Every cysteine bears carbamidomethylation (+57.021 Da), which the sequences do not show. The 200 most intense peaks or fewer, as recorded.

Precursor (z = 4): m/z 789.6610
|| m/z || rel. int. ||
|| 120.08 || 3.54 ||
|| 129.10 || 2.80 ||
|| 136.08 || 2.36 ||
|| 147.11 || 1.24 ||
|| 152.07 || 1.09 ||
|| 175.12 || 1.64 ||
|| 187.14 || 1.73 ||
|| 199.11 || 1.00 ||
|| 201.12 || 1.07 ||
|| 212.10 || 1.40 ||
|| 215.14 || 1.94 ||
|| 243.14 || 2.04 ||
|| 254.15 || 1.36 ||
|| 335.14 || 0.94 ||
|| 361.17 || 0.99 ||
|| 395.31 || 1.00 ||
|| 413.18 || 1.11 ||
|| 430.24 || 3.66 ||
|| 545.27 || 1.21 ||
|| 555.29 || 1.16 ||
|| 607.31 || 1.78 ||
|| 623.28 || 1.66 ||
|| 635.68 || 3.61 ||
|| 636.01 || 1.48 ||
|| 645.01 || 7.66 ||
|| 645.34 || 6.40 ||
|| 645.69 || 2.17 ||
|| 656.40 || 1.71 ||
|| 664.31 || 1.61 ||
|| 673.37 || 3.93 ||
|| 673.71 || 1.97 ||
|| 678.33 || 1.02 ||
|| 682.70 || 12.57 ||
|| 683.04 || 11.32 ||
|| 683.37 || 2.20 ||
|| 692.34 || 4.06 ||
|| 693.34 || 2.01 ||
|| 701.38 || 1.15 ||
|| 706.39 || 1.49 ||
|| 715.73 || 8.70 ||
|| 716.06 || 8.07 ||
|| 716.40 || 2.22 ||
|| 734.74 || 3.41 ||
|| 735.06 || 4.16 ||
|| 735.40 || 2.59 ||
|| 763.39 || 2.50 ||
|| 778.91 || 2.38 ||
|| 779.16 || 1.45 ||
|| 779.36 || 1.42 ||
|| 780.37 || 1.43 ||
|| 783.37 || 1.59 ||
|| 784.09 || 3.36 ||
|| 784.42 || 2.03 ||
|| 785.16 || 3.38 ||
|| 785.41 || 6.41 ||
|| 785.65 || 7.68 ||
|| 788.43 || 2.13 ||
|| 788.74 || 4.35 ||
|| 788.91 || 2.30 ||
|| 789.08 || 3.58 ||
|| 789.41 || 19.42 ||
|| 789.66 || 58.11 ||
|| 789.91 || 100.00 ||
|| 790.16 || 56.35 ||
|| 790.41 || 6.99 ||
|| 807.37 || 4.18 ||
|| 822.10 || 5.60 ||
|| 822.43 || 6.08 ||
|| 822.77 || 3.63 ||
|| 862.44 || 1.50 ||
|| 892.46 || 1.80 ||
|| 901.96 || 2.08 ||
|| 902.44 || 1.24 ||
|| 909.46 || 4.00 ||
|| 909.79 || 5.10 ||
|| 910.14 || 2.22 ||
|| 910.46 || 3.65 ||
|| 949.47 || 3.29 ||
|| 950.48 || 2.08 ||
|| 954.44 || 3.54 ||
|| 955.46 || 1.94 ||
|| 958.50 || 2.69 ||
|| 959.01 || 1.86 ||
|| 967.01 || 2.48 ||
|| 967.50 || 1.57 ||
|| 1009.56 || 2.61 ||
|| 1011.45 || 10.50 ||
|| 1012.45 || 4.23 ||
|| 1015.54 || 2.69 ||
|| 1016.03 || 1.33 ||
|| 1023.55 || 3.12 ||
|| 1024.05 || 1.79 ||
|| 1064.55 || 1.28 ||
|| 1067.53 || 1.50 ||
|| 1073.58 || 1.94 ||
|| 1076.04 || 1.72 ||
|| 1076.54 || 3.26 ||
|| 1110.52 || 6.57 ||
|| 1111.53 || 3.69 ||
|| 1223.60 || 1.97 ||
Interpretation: QRYTQSNGRRPFGISALIVGFDFDGTPR - 90%
Mods: none | Formula: C140H215N43O41 | Monoisotopic mass: 3154.6061 Da | Mass error: +2.8 ppm | Bond coverage: 10 of 27 | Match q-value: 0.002 | Precursor neutral mass: 3154.615 Da
Fragment matches:
175.12: y1
430.24: y4
545.27: y5
692.34: y6
807.37: y7
954.44: y8
1011.45: y9
1110.52: y10
1223.60: y11
607.31: b16³⁺
967.01: b17²⁺
645.01: b17³⁺
1023.55: b18²⁺
682.70: b18³⁺
715.73: b19³⁺
734.74: b20³⁺
822.10: b22³⁺
909.46: b24³⁺
901.96: b16-NH3²⁺
958.50: b17-NH3²⁺
785.16: precursor-H2O⁴⁺
785.41: precursor-NH3⁴⁺
789.66: precursor⁴⁺
199.11: int(TP)
201.12: int(IS)
120.08: imm F
136.08: imm Y
683.04: b18³⁺ isotope
683.37: b18³⁺ 2nd isotope
693.34: y6 isotope
716.06: b19³⁺ isotope
716.40: b19³⁺ 2nd isotope
735.06: b20³⁺ isotope
735.40: b20³⁺ 2nd isotope
785.65: precursor-NH3⁴⁺ isotope
789.91: precursor⁴⁺ isotope
790.16: precursor⁴⁺ 2nd isotope
790.41: precursor⁴⁺ 3rd isotope
822.43: b22³⁺ isotope
822.77: b22³⁺ 2nd isotope
909.79: b24³⁺ isotope
910.14: b24³⁺ 2nd isotope
910.46: b24³⁺ 3rd isotope
959.01: b17-NH3²⁺ isotope
967.50: b17²⁺ isotope
1012.45: y9 isotope
1024.05: b18²⁺ isotope

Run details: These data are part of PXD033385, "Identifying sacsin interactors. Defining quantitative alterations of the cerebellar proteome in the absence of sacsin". Organisms in this study: Homo sapiens and Mus musculus. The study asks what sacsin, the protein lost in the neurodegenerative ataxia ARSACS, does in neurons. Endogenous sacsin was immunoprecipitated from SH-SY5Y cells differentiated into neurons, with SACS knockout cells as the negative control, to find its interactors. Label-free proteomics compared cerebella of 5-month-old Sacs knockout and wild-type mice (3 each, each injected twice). Experimental condition: strain: C57BL/6; material: cerebellum; genotype: wild type; extract: whole tissue lysate (8 M urea); method: Orbitrap Exploris 480. Peptides were produced with trypsin as the protease. The peptide ions were fragmented by HCD.